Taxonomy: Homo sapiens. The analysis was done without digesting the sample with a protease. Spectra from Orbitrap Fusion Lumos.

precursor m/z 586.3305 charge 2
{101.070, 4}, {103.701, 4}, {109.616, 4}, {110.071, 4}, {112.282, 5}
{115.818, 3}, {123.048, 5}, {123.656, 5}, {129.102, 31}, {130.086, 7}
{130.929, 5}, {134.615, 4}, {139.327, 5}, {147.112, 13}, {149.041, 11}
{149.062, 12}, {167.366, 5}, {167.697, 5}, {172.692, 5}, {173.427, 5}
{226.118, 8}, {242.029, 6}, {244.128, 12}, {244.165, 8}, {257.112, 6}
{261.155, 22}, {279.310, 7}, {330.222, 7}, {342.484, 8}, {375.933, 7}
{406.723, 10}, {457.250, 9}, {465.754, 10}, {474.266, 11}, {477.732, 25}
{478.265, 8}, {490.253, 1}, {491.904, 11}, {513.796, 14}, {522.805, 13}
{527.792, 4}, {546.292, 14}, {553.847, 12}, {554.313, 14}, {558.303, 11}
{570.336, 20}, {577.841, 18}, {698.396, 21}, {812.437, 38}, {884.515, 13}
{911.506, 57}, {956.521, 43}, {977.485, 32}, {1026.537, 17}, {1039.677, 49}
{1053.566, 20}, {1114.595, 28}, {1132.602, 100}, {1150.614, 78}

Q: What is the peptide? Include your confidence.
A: RVSNIQNVNK, very high, 99%

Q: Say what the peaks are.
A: 101.070 [immonium Q]; 129.102 [y1-H2O]; 130.086 [y1-NH3]; 147.112 [y1]; 244.128 [y2-NH3]; 261.155 [y2]; 406.723 [b7^2+]; 457.250 [b4]; 474.266 [y4]; 570.336 [b5]; 698.396 [b6]; 812.437 [b7]; 911.506 [b8]